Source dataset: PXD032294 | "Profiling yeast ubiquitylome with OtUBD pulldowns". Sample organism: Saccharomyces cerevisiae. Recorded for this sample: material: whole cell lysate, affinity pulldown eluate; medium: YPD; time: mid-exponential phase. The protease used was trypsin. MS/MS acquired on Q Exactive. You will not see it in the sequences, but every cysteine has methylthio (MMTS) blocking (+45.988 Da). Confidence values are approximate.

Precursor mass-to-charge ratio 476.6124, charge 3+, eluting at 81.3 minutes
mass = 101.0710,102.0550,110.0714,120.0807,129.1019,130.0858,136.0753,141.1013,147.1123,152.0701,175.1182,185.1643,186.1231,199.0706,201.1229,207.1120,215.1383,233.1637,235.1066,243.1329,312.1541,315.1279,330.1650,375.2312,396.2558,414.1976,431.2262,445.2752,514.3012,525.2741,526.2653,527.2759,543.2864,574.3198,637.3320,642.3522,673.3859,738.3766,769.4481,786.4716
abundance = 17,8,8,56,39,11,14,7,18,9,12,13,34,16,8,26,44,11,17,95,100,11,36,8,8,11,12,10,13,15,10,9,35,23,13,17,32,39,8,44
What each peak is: imm E at 102.0550, y1-H2O at 129.1019, y1-NH3 at 130.0858, y1 at 147.1123, internal ENA at 315.1279, internal VENA at 414.1976, y4 at 445.2752, b5-H2O at 525.2741, b5-NH3 at 526.2653, b5 at 543.2864, y5 at 574.3198, b6 at 642.3522, y6 at 673.3859, y7-NH3 at 769.4481, y7 at 786.4716
Call: NKVNSVLVENALK
Probability correct: 99%
Other candidates: none found
Formula: C62H110N18O20; Calculated monoisotopic mass: 1426.8144 Da; Precursor mass error: +0.7 ppm; Intensity explained: 32%; Taxon: Saccharomyces cerevisiae; Observed mass: 1426.815 Da